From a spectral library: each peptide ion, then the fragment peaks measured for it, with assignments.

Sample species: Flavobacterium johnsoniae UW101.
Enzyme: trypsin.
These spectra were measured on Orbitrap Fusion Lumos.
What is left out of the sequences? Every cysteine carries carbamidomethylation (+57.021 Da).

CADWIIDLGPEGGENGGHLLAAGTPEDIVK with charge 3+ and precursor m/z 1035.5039
#1 [347.1001, 100%] = b3
#2 [342.1277, 48%] = internal-PED
#3 [700.3842, 35%] = y6
#4 [505.1837, 29%] = a4
#5 [533.1787, 29%] = b4
#6 [232.0737, 27%] = b2
#7 [929.4886, 22%] = y9
#8 [1000.5258, 22%] = y10
#9 [858.4520, 20%] = y8
#10 [204.0788, 20%] = a2
#11 [455.2116, 14%] = internal-PEDI
#12 [302.1121, 14%] = internal-DW
#13 [246.1798, 14%] = y2
#14 [1005.4341, 13%]
#15 [618.2675, 12%] = a5
#16 [1113.6044, 12%] = y11
#17 [427.2167, 11%]
#18 [159.0908, 10%] = Imm-W
#19 [1233.5498, 10%]
#20 [1226.6924, 10%] = y12
#21 [227.1013, 10%] = internal-PE
#22 [272.1744, 9%]
#23 [415.1954, 9%] = internal-DWI
#24 [1260.5825, 9%]
#25 [1119.5200, 9%]
#26 [646.2620, 9%] = b5
#27 [274.1184, 9%] = internal-DW-CO
#28 [474.2901, 8%] = y4
#29 [1346.6262, 8%]
#30 [1059.5221, 8%] = y22²⁺
#31 [284.1223, 8%] = internal-GPE
#32 [1418.6630, 8%]
#33 [852.3801, 8%]
#34 [329.0890, 8%] = b3-H2O
#35 [1361.6346, 8%]
#36 [1118.5138, 7%]
#37 [359.2634, 7%] = y3
#38 [443.1758, 7%] = internal-TPED
#39 [977.4572, 7%]
#40 [1318.6143, 7%]
#41 [851.8815, 6%]
#42 [342.2007, 6%] = internal-IID
#43 [892.3477, 6%]
#44 [835.3277, 6%]
#45 [600.2564, 6%]
#46 [373.1499, 6%] = internal-ADW
#47 [229.1167, 6%] = internal-ID
#48 [1062.5031, 6%]
#49 [1459.7042, 6%]
#50 [761.2869, 6%]
#51 [1400.6522, 5%]
#52 [415.1638, 5%]
#53 [460.1848, 5%]
#54 [1031.5129, 5%]
#55 [1189.5460, 5%]
#56 [801.4309, 5%] = y7
#57 [1132.5304, 5%]
#58 [1203.5757, 5%]
#59 [595.2703, 5%]
#60 [1061.4980, 4%]
#61 [629.2447, 4%]
#62 [1317.6118, 4%]
#63 [554.2795, 4%] = internal-PEDIV
#64 [601.2418, 4%]
Certainty: fairly confident, 90%